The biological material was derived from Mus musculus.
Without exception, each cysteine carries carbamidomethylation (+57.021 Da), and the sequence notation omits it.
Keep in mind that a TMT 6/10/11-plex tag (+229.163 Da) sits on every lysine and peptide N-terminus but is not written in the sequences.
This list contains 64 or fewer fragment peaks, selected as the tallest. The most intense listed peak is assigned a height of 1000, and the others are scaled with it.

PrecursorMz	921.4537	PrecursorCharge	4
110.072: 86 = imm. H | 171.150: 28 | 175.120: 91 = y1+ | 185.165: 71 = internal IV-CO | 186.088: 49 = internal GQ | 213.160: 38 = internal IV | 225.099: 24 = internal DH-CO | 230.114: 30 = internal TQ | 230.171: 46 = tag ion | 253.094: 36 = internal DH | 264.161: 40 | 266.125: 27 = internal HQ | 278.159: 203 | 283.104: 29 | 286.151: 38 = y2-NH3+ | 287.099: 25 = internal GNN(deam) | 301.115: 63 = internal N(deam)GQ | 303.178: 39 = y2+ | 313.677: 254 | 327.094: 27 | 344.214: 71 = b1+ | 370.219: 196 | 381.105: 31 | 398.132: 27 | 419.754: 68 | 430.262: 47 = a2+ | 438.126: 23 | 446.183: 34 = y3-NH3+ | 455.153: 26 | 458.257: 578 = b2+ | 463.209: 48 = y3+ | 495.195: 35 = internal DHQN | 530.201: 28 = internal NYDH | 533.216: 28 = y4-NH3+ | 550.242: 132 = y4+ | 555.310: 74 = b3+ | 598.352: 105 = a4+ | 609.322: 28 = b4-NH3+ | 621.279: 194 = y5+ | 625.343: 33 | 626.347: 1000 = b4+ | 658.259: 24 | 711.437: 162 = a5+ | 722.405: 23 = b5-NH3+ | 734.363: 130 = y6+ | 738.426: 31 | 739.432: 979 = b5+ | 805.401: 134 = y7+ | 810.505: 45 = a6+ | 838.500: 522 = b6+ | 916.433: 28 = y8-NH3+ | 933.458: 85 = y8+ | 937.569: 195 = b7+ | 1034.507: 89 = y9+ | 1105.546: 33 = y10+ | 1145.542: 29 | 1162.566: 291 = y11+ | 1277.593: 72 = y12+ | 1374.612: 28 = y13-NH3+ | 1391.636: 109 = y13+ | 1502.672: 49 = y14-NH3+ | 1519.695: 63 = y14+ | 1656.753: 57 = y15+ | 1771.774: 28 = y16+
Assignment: NNPAIVVIGNN(deam)GQINYDHQNDGATQALASCQR (prob. 45%) / NNPAIVVIGNNGQIN(deam)YDHQNDGATQALASCQR (prob. 25%) / NNPAIVVIGNNGQ(deam)INYDHQNDGATQALASCQR (prob. 20%) / NNPAIVVIGN(deam)NGQINYDHQNDGATQALASCQR (prob. 10%)
Protein match: Protein ERGIC-53 (Lman1, Q9D0F3) | Taxon: Mus musculus